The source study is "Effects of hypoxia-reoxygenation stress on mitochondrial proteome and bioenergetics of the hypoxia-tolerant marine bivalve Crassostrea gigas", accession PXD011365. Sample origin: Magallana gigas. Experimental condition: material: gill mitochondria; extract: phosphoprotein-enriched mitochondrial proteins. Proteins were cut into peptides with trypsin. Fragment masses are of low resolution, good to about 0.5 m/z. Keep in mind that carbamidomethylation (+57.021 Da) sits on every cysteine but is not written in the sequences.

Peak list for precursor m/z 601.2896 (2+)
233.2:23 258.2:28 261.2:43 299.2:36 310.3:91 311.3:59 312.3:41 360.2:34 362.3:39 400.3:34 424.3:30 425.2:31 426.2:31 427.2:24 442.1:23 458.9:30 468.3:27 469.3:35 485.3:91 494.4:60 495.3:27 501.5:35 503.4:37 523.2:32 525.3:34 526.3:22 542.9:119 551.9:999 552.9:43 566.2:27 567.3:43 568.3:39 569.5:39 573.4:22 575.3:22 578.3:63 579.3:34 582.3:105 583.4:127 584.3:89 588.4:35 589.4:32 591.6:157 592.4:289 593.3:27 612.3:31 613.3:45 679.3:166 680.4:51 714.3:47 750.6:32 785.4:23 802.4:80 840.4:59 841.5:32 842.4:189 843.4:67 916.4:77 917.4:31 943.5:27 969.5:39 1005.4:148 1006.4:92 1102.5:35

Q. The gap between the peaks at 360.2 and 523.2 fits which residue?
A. That is a gap of 163.0, so it matches tyrosine (Y) (residue mass 163.1).

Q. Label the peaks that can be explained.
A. y4 362.3; y6 578.3; y7 679.3; y8 842.4; y9 1005.4; y10 1102.5; y10(2+) 551.9; b3 360.2; b4 523.2; b7 840.4; y10-H2O(2+) 542.9; precursor-H2O(2+) 592.4; y7 13C 680.4; b7 13C 841.5; y8 13C 843.4; y9 13C 1006.4

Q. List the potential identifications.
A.
1) VPYYTTDGSAK [0.99]

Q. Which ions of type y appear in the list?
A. y4, y6, y7, y8, y9 and y10.

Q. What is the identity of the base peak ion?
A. Peak at m/z 551.9, assigned y10(2+): the last 10 residues (PYYTTDGSAK), charge 2+.